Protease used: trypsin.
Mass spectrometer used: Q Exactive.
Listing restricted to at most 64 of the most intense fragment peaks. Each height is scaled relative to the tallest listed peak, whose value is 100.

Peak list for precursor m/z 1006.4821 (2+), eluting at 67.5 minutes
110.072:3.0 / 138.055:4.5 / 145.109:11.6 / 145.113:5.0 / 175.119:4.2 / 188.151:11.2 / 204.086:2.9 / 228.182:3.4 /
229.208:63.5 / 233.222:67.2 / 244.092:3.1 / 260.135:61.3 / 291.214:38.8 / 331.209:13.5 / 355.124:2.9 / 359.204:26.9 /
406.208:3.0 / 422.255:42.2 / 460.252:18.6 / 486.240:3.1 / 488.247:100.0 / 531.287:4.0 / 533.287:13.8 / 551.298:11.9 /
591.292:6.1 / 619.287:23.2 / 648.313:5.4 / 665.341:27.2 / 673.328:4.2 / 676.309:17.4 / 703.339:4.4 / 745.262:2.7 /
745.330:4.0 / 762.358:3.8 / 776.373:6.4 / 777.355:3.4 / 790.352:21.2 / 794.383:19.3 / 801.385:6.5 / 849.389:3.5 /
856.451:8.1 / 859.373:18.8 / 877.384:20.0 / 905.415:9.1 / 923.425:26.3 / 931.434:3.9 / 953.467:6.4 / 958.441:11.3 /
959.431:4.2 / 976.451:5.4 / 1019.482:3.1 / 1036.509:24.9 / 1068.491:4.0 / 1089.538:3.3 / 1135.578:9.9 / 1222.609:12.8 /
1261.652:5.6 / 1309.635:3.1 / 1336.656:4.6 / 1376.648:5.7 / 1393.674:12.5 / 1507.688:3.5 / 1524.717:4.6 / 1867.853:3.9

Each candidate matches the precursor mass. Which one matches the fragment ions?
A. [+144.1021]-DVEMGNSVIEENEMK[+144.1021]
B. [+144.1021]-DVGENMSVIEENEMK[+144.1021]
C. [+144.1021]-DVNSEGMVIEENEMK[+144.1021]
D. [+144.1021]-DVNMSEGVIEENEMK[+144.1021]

A

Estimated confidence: 99%
Peak assignments: y1 291.214, y2 422.255, y3 551.298, y4 665.341, y5 794.383, y6 923.425, y7 1036.509, y8 1135.578, y9 1222.609, y10 1336.656, y11 1393.674, y12 1524.717, b1 260.135, b2 359.204, b3 488.247, b4 619.287, b5 676.309, b6 790.352, b7 877.384, b8 976.451, b9 1089.538, y3-H2O 533.287, y4-NH3 648.313, y5-H2O 776.373, y5-NH3 777.355, y6-H2O 905.415, y7-NH3 1019.482, y11-NH3 1376.648, y12-NH3 1507.688, b7-H2O 859.373, b8-H2O 958.441, b8-NH3 959.431, a2 331.209, a3 460.252, a4 591.292, a6 762.358, a7 849.389, internal EN 244.092, cleaved tag 145.109